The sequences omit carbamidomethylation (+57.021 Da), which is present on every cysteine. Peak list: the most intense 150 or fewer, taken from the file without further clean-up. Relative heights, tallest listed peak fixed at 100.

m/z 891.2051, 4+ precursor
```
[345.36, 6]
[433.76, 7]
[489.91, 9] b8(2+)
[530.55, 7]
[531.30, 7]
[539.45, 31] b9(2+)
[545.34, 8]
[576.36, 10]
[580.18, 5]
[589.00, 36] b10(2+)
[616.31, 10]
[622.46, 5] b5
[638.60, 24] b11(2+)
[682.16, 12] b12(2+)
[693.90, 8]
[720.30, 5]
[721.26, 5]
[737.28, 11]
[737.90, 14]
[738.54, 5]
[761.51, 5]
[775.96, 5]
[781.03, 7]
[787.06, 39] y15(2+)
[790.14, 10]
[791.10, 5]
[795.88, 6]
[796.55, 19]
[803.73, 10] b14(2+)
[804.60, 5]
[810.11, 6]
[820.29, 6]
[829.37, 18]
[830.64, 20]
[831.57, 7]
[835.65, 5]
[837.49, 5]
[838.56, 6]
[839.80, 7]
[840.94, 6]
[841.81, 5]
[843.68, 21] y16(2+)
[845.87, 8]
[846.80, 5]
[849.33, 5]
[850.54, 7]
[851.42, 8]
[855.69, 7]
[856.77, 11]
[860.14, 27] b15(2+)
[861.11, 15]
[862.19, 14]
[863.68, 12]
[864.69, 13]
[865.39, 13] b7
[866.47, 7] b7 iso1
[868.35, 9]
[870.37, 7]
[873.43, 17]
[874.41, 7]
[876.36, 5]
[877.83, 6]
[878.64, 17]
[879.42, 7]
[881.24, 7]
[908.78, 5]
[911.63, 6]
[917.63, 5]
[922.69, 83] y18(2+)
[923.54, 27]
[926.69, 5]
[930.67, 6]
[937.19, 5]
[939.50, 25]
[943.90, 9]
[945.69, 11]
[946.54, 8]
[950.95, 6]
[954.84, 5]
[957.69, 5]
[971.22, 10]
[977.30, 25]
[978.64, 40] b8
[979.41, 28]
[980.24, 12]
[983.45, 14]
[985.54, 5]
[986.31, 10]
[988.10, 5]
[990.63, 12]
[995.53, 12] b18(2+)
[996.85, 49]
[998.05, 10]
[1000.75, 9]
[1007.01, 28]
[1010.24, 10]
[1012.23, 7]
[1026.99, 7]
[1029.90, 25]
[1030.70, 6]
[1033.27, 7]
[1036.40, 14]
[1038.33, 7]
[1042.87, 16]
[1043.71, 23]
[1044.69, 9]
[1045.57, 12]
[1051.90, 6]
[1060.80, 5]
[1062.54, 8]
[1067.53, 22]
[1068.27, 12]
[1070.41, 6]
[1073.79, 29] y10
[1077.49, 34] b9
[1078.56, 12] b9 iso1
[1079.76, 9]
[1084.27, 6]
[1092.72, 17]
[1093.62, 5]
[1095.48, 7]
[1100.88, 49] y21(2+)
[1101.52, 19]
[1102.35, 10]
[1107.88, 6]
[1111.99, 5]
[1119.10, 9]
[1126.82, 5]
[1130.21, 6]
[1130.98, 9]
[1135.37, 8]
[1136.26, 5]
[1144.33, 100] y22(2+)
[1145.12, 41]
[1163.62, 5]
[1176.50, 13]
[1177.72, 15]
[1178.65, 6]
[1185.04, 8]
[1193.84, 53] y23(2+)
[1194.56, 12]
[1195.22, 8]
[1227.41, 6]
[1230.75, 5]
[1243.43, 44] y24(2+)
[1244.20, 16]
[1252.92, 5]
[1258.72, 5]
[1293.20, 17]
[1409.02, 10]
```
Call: HQNLENELVVVSDQIASIVSQGQALAQSGHFDK
ID confidence: high
Modifications: none
Chemical formula: C153H245N45O53
Explained intensity: 35%
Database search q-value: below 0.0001
Residues the ladder does not order: H1-E5, N6-E7, D13-Q14, A16-S17, V19-Q23, A24-K33

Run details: The sample was sourced from Magallana gigas. Sample details: material: gill mitochondria; extract: phosphoprotein-enriched mitochondrial proteins. Digest: trypsin. Fragments were measured at unit resolution, so match them within 0.5 m/z.